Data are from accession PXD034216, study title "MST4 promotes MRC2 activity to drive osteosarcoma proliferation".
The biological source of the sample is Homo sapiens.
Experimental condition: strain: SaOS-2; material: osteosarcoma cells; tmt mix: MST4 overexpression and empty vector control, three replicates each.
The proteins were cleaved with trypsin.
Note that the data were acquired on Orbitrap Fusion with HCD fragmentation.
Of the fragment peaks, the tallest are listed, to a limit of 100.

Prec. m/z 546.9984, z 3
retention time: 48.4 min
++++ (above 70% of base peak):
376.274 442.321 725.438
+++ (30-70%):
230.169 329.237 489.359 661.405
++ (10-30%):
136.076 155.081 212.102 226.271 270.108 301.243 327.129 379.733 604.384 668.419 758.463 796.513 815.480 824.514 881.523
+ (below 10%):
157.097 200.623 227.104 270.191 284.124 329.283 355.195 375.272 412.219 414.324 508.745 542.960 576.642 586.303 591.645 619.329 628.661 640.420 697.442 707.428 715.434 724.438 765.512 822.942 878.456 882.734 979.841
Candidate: (+229.16)-VLPEGVGPGDIK(+229.16), 99%
Modified residues: a TMT 6/10/11-plex tag on the N-terminus and a TMT 6/10/11-plex tag on K12; Formula: C69[13C]8H129N15[15N]2O21; Matched intensity: 85%; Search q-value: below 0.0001; Protein's organism: Homo sapiens; Stretches of unproven order: P3-E4
Peak identities: 376.274 = y1 +K(+229.16) | 489.359 = y2 +I | 604.384 = y3 +D | 661.405 = y4 +G | 758.463 = y5 +P | 379.733 = y5²⁺ | 815.480 = y6 +G | 329.237 = b1 +(+229.16)-V | 442.321 = b2 +L | 668.419 = b4 +PE | 725.438 = b5 +G | 824.514 = b6 +V | 881.523 = b7 +G | 707.428 = b5-H2O | 301.243 = a1 | 414.324 = a2 | 640.420 = a4 | 697.442 = a5 | 796.513 = a6 | 155.081 = int(GP) | 157.097 = int(GV) | 212.102 = int(GPG) | 227.104 = int(PE) | 270.108 = int(PGD) | 284.124 = int(PEG) | 327.129 = int(GPGD) | 230.169 = whole tag